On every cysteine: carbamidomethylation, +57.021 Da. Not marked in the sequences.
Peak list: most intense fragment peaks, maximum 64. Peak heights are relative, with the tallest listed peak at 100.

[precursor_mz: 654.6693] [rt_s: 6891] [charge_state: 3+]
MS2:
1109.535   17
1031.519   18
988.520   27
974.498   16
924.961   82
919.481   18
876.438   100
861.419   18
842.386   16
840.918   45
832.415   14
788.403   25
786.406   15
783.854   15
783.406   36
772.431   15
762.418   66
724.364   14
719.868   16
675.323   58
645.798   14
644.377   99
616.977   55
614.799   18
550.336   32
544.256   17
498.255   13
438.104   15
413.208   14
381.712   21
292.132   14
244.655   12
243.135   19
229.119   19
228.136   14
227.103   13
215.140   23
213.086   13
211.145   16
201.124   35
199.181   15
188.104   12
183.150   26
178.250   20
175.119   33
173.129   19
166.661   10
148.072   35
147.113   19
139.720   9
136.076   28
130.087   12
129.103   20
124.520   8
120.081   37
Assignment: LPADQQLVSPEPDVYIR with a sodium ion in place of a proton (+21.982 Da) (unlocalised)
Posterior probability: 90%
Other possibilities: none
Source protein: Protein phosphatase ppm-1.A (ppm-1.A, Q19775)
Species: Caenorhabditis elegans
Observed mass: 1960.986 Da
Identified fragments: 876.438 is y15²⁺; 924.961 is y16²⁺; 762.418 is y6; 616.977 is y16³⁺; 840.918 is y14²⁺; 175.119 is y1; 550.336 is y4; 136.076 is immonium Y; 988.520 is y8; 183.150 is a2; 788.403 is b7; 381.712 is y6²⁺; 974.498 is b9; 211.145 is b2; 413.208 is internal-VSPE; 832.415 is y14-NH3²⁺

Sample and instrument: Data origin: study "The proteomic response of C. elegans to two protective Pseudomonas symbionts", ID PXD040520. In terms of species, the sample is from Caenorhabditis elegans. Conditions of this sample: material: whole body; genotype: wild type; treatment: Escherichia coli OP50 (control); time: 12 h post L4 (young adult); medium: peptone-free medium plates. Digestion enzyme: trypsin. For these measurements the instrument was Orbitrap Fusion Lumos and fragmentation was done by HCD.